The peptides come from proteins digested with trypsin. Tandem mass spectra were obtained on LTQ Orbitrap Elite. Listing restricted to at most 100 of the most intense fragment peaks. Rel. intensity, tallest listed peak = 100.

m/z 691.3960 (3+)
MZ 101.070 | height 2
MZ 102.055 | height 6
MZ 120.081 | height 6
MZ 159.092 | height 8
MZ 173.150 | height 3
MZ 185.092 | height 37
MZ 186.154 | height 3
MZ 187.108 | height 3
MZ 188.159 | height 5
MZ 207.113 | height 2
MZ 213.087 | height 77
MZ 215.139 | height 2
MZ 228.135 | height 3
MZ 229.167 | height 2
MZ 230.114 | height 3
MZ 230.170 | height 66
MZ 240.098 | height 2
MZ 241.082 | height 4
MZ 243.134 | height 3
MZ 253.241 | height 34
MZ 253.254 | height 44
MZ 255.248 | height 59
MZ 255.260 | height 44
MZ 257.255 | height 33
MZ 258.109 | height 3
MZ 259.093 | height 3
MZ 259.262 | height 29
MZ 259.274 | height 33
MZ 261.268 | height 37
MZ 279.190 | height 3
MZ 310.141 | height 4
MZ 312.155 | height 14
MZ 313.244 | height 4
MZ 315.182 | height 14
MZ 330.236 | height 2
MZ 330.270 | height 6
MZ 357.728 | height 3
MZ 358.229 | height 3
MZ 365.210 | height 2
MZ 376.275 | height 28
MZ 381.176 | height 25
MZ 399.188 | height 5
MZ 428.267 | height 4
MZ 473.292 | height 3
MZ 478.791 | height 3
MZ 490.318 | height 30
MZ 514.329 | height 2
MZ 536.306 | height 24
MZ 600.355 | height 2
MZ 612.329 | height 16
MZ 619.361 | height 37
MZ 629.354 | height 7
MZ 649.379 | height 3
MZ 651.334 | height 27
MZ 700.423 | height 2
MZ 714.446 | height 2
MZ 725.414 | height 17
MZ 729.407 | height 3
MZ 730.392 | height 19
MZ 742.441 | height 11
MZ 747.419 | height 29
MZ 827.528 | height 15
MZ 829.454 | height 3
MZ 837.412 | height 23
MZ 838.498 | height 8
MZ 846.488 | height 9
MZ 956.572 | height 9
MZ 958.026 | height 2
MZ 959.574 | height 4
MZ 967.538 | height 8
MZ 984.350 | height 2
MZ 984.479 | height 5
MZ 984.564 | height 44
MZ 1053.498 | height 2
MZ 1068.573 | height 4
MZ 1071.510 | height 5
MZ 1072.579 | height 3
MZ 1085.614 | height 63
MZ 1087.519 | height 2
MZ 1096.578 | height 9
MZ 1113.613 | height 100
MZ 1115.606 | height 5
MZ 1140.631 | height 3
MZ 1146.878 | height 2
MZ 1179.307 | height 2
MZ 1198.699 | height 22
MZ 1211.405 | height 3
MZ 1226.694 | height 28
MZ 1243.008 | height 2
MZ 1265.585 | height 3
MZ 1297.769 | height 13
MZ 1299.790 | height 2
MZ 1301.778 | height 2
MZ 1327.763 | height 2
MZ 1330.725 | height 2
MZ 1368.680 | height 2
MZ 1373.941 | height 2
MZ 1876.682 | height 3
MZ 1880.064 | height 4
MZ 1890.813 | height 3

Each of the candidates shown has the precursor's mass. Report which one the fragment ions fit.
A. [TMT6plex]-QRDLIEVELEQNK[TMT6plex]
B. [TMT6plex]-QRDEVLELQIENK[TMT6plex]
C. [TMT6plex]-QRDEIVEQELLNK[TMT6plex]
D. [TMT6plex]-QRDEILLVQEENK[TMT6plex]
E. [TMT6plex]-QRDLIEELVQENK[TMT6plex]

[TMT6plex]-QRDLIEELVQENK[TMT6plex], listed as E. The counts of b and y ions that match are 11 for A, 7 for B, 6 for C, 8 for D and 15 for E.

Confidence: 0.99
Peak identities:
  101.070 Imm-Q
  102.055 Imm-E
  230.170 whole tag
  315.182 b3^2
  330.236 a1
  358.229 b1
  365.210 y4-18^2
  376.275 y1
  428.267 b5^2
  473.292 y2-17
  490.318 y2
  514.329 b2
  612.329 b3-17
  619.361 y3
  629.354 b3
  714.446 a4
  725.414 b4-17
  729.407 y4-18
  730.392 y4-17
  742.441 b4
  747.419 y4
  829.454 y5-17
  838.498 b5-17
  846.488 y5
  956.572 a6
  959.574 y6
  967.538 b6-17
  984.564 b6
  1085.614 a7
  1096.578 b7-17
  1113.613 b7
  1198.699 a8
  1226.694 b8